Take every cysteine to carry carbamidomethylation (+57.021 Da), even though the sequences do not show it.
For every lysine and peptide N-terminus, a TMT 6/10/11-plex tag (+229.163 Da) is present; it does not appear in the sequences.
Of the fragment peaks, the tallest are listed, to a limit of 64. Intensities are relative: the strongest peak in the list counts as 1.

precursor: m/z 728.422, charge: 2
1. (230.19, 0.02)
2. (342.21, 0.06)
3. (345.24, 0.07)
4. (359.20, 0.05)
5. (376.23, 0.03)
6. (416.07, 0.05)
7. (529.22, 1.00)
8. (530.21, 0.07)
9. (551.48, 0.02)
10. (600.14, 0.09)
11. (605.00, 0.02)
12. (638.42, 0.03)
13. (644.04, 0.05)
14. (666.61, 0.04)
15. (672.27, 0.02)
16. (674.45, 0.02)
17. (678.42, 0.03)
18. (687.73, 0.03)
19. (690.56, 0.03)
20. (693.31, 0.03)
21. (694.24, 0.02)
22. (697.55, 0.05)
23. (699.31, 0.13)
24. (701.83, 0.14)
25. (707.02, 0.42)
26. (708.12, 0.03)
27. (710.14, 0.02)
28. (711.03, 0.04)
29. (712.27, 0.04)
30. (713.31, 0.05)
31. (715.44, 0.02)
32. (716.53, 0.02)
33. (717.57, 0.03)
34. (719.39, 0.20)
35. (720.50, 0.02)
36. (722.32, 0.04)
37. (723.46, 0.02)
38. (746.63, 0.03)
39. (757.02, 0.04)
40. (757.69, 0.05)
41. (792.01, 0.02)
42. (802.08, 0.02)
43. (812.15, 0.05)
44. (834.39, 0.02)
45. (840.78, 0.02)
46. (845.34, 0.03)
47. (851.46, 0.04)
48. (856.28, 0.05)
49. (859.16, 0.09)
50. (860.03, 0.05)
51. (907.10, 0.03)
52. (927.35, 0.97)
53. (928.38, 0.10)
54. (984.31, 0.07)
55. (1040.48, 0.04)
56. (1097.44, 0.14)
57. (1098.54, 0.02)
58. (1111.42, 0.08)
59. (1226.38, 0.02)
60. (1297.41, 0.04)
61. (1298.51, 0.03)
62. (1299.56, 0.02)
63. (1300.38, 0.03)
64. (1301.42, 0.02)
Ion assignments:
359.20,y3
644.04,y6
856.28,y8
927.35,y9
1040.48,y10
1111.42,y11
416.07,b2
600.14,b4
699.31,b5
984.31,b8
1097.44,b9
529.22,y5 or b3
719.39,precursor-H2O++
928.38,y9 isotope
1098.54,b9 isotope
Candidate peptides:
1) DAIAVLDGIPSR (firm)
Calculated mass: 1454.8296 Da
Intensity explained: 58%
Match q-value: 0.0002
Neutral mass: 1454.829 Da

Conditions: This sample is of Mus musculus origin. Digestion: trypsin. Fragmentation by CID. Fragment tolerance: 0.5 m/z.